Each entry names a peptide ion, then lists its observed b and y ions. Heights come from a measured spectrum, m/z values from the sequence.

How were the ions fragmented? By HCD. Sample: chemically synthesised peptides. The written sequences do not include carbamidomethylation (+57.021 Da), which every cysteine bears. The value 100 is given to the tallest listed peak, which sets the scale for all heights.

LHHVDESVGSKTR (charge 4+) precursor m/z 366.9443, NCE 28
175.119 9 y1
194.608 4 b3^2
202.634 3 y3^2
246.150 9 y4^2
251.150 17 b2
274.661 26 y5^2
276.167 31 y2
301.656 19 b5^2
324.195 15 y6^2
359.856 1 y10^3
366.177 7 b6^2
367.711 24 y7^2
388.209 43 b3
404.262 17 y3
405.542 26 y11^3
409.693 18 b7^2
432.233 19 y8^2
451.229 97 y12^3
487.278 1 b4
487.738 3 b9^2
489.746 38 y9^2
491.294 18 y4
539.280 14 y10^2
548.315 100 y5
602.305 4 b5
607.810 18 y11^2
647.383 15 y6
731.347 2 b6
734.416 13 y7
818.379 7 b7
863.458 1 y8
978.485 4 y9

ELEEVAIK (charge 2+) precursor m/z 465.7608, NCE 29
147.113 56 y1
215.655 2 y4^2
243.134 11 b2
260.197 38 y2
331.234 86 y3
344.697 2 y6^2
372.177 3 b3
401.239 4 y7^2
430.302 53 y4
559.345 64 y5
688.388 100 y6
801.472 7 y7

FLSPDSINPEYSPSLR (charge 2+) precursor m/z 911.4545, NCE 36
175.119 10 y1
261.160 16 b2
288.203 2 y2
348.192 4 b3
472.288 15 y4
474.743 2 y8^2
559.320 17 y5
647.304 1 b6
722.383 21 y6
851.426 6 y7
948.479 100 y8
1062.521 50 y9
1175.605 9 y10
1262.638 13 y11
1377.664 6 y12
1474.717 11 y13
1561.749 4 y14

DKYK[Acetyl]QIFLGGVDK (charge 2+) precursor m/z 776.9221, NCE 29
147.113 30 y1
244.129 58 b2
262.140 68 y2
361.208 11 y3
407.193 42 b3
418.230 23 y4
475.251 97 y5
483.258 2 b7^2
573.830 9 y10^2
577.298 44 b4
588.335 51 y6
655.361 24 y11^2
705.357 21 b5
719.409 62 y12^2
735.404 100 y7
818.441 33 b6
848.488 73 y8
965.509 20 b7
976.546 80 y9
1078.593 24 b8
1135.615 5 b9
1146.652 78 y10
1192.636 11 b10
1291.704 16 b11
1309.715 76 y11
1406.731 13 b12

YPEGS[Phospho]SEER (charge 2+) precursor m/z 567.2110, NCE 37
175.119 100 y1
261.123 23 b2
304.162 45 y2
433.204 13 y3
485.679 45 y8^2
744.256 35 y6
970.351 11 y8

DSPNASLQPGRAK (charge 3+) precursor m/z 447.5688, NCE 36
147.113 4 y1
203.066 8 b2
218.150 3 y2
264.666 8 y5^2
431.272 7 y4
528.325 100 y5
569.820 4 y11^2
656.384 12 y6
769.468 7 y7
856.500 10 y8
927.537 10 y9
1041.580 7 y10

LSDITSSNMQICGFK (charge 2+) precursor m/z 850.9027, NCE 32
147.113 9 y1
201.123 45 b2
294.181 5 y2
316.150 100 b3
351.203 19 y3
429.234 6 b4
511.233 72 y4
530.282 6 b5
617.314 1 b6
624.317 38 y5
752.376 20 y6
883.416 20 y7
949.430 2 b9
997.459 24 y8
1077.488 2 b10
1084.491 37 y9
1171.523 72 y10
1272.571 87 y11
1385.655 7 y12
1500.682 6 y13
1587.714 4 y14

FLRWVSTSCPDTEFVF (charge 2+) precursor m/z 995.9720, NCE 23
166.086 3 y1
265.155 15 y2
412.223 9 y3
417.261 10 b3
541.266 5 y4
603.340 3 b4
702.409 31 b5
725.843 7 b12^2
789.441 11 b6
790.364 47 b13^2
854.393 33 y7
863.898 100 b14^2
890.488 13 b7
913.433 96 b15^2
977.520 18 b8
1014.424 7 y8
1101.456 6 y9
1137.551 52 b9
1202.503 3 y10
1234.604 2 b10
1289.535 9 y11
1349.631 6 b11
1450.678 7 b12
1579.721 14 b13
1726.789 8 b14